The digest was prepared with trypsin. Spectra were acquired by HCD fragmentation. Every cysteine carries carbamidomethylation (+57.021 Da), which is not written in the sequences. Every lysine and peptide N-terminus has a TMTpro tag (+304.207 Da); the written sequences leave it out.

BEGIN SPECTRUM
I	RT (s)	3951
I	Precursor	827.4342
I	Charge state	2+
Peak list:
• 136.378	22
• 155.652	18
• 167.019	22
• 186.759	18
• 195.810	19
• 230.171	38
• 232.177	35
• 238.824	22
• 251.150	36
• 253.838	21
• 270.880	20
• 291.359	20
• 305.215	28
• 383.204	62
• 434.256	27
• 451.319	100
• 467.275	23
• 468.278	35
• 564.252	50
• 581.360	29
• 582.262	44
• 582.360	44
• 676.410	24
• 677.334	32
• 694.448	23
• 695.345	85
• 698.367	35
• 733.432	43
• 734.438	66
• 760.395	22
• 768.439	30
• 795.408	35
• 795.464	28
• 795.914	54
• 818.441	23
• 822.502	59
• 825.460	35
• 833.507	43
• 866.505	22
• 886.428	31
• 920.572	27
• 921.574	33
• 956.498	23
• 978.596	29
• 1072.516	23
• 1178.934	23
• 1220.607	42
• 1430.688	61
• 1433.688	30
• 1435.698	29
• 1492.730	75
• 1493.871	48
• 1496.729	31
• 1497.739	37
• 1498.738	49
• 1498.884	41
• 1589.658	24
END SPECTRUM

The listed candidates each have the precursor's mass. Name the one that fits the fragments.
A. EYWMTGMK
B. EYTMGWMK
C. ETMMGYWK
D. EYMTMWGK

B = EYTMGWMK.

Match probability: 99%
Identified fragments:
451.32 y1
582.36 y2
768.44 y3
825.46 y4
956.50 y5
1220.61 y7
434.26 b1
698.37 b3
886.43 b5
1072.52 b6
305.22 whole tag